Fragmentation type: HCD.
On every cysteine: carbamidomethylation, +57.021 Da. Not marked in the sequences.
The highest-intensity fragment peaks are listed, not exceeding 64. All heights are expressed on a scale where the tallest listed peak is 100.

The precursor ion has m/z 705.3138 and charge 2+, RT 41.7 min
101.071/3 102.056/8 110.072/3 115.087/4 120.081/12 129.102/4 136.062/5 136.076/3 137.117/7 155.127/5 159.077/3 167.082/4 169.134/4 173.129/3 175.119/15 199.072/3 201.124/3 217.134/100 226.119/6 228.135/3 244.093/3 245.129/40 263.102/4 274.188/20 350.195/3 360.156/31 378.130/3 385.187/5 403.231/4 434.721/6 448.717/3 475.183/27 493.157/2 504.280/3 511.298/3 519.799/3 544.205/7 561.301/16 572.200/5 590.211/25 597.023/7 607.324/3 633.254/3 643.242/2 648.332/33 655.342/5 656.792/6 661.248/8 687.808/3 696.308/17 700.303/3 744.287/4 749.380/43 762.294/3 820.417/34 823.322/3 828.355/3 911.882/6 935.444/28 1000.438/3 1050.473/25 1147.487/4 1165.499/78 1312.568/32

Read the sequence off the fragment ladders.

Converting the precursor at m/z 705.3138 (2+) to neutral mass gives 1408.613 Da.

y ladder (C-terminus first), start = water + proton (19.018):
y1 175.119: +156.101 = R
y2 274.188: +99.069 = V
y3 403.231: +129.043 = E
y4 504.280: +101.049 = T
y5 561.301: +57.021 = G
y6 648.332: +87.031 = S
y7 749.380: +101.048 = T
y8 820.417: +71.037 = A
y9 935.444: +115.027 = D
y10 1050.473: +115.029 = D
y11 1165.499: +115.026 = D
y12 1312.568: +147.069 = F
Last y ion to whole peptide (MH+): 97.05 = P

The b series is read from the N-terminus and starts from a proton (1.007):
b2 245.129: +244.122 = a mass that would fit F + P, or L/I + M
b3 360.156: +115.027 = D
b4 475.183: +115.027 = D
b5 590.211: +115.028 = D
b6 661.248: +71.037 = A
b7 762.294: +101.046 = T

Matched to PFDDDATSGTEVR, 1408.611 Da calc.

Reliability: 99%
Fragment assignments:
175.119 y1
274.188 y2
403.231 y3
504.280 y4
561.301 y5
648.332 y6
749.380 y7
820.417 y8
935.444 y9
1050.473 y10
1165.499 y11
1312.568 y12
656.792 y12++
245.129 b2
360.156 b3
475.183 b4
590.211 b5
661.248 b6
762.294 b7
1147.487 y11-H2O
572.200 b5-H2O
643.242 b6-H2O
744.287 b7-H2O
217.134 a2
633.254 a6
696.308 p-H2O++
159.077 GT internal
263.102 FD internal
378.130 FDD internal
493.157 FDDD internal
102.056 immonium E
120.081 immonium F